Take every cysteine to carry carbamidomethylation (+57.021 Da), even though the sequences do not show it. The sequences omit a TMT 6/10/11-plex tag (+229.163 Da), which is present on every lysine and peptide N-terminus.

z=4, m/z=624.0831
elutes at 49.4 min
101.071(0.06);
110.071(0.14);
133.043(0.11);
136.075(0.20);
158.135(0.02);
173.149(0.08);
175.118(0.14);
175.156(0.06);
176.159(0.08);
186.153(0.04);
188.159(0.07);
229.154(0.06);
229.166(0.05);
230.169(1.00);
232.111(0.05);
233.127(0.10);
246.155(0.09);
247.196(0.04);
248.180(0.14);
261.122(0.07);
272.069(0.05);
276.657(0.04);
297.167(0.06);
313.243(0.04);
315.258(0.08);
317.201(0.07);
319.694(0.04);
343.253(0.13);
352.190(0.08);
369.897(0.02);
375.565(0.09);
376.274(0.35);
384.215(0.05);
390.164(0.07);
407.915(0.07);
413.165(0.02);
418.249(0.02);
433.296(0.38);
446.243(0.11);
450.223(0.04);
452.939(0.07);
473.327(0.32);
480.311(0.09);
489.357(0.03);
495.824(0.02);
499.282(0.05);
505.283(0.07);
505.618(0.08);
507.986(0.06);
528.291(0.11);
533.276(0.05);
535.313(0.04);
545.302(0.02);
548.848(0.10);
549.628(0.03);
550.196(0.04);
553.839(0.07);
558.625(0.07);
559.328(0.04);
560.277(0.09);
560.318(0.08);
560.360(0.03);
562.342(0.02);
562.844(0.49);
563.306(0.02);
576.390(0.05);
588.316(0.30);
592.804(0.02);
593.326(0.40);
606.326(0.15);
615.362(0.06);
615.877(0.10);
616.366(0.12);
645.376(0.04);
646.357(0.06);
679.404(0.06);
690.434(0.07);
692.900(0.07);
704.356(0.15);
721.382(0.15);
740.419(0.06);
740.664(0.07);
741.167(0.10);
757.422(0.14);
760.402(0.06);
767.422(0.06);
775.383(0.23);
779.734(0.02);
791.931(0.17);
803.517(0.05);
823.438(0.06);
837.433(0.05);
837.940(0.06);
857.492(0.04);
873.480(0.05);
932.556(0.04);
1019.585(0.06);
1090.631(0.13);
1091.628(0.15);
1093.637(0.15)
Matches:
1. IHSAEKPYECVQCGK 0.85
Modified residues: only the fixed ones | Monoisotopic mass: 2492.3124 Da | Precursor mass error: -3.7 ppm | Matched intensity: 48% | Bond coverage: 13 of 14 | Observed mass: 2492.303 Da | Order taken from the database: S3-A4
Interpreted peaks: 101.071 imm Q, 110.071 imm H, 133.043 imm C(cam), 136.075 imm Y, 230.169 tag ion, 297.167 y3^2, 315.258 a1, 319.694 b4^2, 343.253 b1, 375.565 b6^3, 376.274 y1, 384.215 b5^2, 390.164 int(PYE), 407.915 b7^3, 433.296 y2, 480.311 b2, 505.283 b9^3, 505.618 b9^3 M+1, 550.196 int(PYEC), 553.839 b6-H2O^2, 558.625 b10^3, 562.844 b6^2, 593.326 y3, 645.376 int(SAEK), 692.900 b8^2, 704.356 y4-NH3, 721.382 y4, 757.422 b9^2, 767.422 b5, 837.433 b10^2, 837.940 b10^2 M+1

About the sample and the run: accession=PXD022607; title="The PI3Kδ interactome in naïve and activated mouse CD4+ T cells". Organism of origin: Mus musculus. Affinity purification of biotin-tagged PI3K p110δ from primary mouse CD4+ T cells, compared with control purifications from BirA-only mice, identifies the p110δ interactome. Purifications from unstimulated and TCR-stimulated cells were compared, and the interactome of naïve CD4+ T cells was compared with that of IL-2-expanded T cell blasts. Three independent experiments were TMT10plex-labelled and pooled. Protease: trypsin. Setup: Q Exactive Plus, HCD.